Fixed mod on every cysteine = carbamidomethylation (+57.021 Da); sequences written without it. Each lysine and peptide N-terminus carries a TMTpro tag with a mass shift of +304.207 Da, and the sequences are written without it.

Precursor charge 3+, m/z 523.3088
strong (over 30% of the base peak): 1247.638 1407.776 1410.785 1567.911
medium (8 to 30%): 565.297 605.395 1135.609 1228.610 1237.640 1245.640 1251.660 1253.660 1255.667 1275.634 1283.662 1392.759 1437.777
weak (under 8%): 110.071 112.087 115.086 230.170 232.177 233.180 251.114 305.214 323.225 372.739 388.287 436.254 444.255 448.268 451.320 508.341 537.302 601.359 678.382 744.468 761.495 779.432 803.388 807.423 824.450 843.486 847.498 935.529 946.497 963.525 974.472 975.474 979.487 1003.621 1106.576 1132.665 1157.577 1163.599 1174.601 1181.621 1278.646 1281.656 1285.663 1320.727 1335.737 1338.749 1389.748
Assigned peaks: 112.09 is R-NH3 immonium; 305.21 is cleaved tag; 372.74 is y4-NH3++; 436.25 is b1+; 451.32 is y1+; 508.34 is y2+; 537.30 is a2+; 565.30 is b2+; 605.40 is y3+; 678.38 is b3+; 744.47 is y4-NH3+; 761.50 is y4+; 779.43 is a4+; 807.42 is b4+; 935.53 is a5+; 946.50 is b5-NH3+; 963.53 is b5+; 1003.62 is y6+; 1132.67 is y7+; 1567.91 is prec+
Proposed peptide: MELERPGK
Estimated confidence: 90%
Could also be: -
Matched intensity: 23% | Bonds covered: 7 of 7 | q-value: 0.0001

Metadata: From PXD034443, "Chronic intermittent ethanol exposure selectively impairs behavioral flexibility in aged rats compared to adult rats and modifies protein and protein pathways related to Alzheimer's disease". The material is from Rattus norvegicus. Experimental condition: material: hippocampus; time: aged (70 weeks old at start); tmt mix: ethanol gavage and water gavage rats; fraction: 3. The sample was digested using trypsin. Which instrument? Q Exactive HF.